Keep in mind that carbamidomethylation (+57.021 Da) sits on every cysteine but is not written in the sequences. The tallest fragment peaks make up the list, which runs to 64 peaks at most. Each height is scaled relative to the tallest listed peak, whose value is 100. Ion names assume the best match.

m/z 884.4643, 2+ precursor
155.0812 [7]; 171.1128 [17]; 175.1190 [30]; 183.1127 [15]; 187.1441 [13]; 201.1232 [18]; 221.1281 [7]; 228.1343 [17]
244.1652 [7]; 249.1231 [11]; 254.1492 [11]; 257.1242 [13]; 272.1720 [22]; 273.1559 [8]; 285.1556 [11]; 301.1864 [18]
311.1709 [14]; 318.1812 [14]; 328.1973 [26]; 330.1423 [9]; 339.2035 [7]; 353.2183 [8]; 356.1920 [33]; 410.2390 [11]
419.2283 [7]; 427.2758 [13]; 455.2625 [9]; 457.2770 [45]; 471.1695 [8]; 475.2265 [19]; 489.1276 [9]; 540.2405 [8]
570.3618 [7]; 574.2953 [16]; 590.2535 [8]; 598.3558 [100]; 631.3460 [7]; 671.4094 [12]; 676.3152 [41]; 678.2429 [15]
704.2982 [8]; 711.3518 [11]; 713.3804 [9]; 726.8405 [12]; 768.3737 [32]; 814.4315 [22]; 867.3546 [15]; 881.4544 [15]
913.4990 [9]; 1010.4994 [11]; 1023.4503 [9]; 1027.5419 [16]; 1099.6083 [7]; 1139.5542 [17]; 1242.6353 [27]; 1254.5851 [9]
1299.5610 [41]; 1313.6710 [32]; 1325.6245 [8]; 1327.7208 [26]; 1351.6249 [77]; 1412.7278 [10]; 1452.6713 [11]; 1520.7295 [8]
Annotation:
228.1343,b(3)
244.1652,y(2)
285.1556,b(4)
301.1864,y(3)
328.1973,a(5)
330.1423,SQN internal
356.1920,b(5)
455.2625,b(6)
598.3558,y(6)
713.3804,y(7)
814.4315,y(8)
913.4990,y(9)
1027.5419,y(10)
1242.6353,y(12)
1313.6710,y(13)
1412.7278,y(14)
Assignment: AGVGAVASQNVTDPSLGPK
ID confidence: very strong
PTMs: none; Chemical formula: C75H126N22O27; Calculated mass: 1766.9163 Da; Protein: Major pilin protein fimA (SPO3679, Q5LM84); Precursor neutral mass: 1766.914 Da
Probably mixed in: VAFTPDEEIGHGVNER (2+), giving b(2) 171.1128, y(1) 175.1190, b(3) 318.1812, b(4) 419.2283, y(5) 574.2953, y(6) 711.3518, y(7) 768.3737, y(8) 881.4544, y(9) 1010.4994, y(12) 1351.6249, y(13) 1452.6713

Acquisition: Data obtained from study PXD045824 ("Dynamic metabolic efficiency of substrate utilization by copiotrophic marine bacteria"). The study's record names Alteromonas macleodii and Ruegeria pomeroyi DSS-3. Recorded for this sample: strain: DSS-3; material: cells; medium: glucose + acetate. The peptides result from digestion with trypsin. The measurements were made on Orbitrap Fusion.